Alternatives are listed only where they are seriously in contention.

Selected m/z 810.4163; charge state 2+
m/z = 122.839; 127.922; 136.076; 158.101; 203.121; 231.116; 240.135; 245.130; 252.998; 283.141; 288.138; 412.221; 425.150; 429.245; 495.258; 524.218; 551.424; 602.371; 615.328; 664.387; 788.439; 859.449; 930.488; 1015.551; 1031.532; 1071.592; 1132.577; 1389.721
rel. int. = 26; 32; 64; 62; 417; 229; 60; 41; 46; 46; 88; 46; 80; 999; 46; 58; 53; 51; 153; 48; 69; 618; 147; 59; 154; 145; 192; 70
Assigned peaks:
m/z 429.245: y4
m/z 859.449: y7
m/z 203.121: a2
m/z 231.116: b2
m/z 1132.577: y10
m/z 1031.532: y9
m/z 615.328: y5
m/z 930.488: y8
m/z 288.138: b3
m/z 1389.721: y13
m/z 412.221: y4-NH3
m/z 283.141: internal PNA
m/z 245.130: internal PF
Proposed sequence: MVGSLTTAPFWPNAK
Confidence: 0.99
Mods: none; Chemical formula: C75H114N18O20S; Bond coverage: 8 of 14; Species: Trichoplusia ni; Order not fixed by the main ion series: M1-V2, S4-L5, P9-F10, P12-K15

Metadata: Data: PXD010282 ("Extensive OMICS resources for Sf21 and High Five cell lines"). Organisms in this study: Spodoptera frugiperda and Trichoplusia ni. The protein sample was treated with trypsin for digestion. Charge deconvolution was applied to those fragments whose charge was readable.